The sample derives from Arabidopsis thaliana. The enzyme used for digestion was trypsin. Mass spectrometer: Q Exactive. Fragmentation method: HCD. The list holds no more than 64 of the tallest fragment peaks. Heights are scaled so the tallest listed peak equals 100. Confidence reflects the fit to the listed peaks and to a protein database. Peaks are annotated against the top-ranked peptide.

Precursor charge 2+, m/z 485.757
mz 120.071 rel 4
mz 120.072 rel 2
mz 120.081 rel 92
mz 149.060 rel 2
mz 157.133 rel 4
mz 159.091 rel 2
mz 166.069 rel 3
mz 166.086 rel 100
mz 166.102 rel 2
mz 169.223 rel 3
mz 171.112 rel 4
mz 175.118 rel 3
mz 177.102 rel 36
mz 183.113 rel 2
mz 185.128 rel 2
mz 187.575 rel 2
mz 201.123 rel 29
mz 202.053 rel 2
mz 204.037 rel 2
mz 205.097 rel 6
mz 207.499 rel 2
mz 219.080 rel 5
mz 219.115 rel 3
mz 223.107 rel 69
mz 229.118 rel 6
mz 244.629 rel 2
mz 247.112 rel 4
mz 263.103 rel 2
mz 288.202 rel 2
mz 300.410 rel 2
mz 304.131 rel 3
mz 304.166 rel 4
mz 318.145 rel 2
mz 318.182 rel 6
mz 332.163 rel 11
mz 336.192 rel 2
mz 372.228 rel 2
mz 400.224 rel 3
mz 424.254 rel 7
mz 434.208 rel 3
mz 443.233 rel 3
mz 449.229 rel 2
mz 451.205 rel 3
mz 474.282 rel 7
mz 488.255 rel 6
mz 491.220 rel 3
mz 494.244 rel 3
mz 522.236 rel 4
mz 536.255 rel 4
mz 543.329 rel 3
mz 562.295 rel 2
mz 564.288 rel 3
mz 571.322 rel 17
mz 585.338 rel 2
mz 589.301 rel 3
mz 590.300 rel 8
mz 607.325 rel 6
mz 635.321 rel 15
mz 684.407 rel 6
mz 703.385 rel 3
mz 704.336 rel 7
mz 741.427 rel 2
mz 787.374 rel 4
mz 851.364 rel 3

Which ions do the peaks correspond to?
y1 +F at 166.086, y2 +G at 223.107, y3 +L at 336.192, b2 +LA at 185.128, b3 +M[+15.9949] at 332.163, b5 +VG at 488.255, b6 +F at 635.321, y2-H2O at 205.097, y3-H2O at 318.182, b5-CH4SO at 424.254, b6-CH4SO at 571.322, b7-CH4SO at 684.407, b8-CH4SO at 741.427, a2 at 157.133, a3 at 304.166, a6 at 607.325, internal LG at 171.112, internal AM[+15.9949] at 219.080, internal M[+15.9949]V-CO at 219.115, internal M[+15.9949]V at 247.112, internal M[+15.9949]VG at 304.131, immonium F at 120.081

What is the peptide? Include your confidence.
LAM[+15.9949]VGFLGF, probability 0.99

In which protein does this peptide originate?
Chlorophyll a-b binding protein CP29.2, chloroplastic (LHCB4.2, Q9XF88), residues 245 to 253; number of other genes with the same peptide: 1.

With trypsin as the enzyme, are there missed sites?
Missed sites: 0.

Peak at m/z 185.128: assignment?
At m/z 185.128 the ion is b2, which denotes the first 2 residues (LA), charge 1+.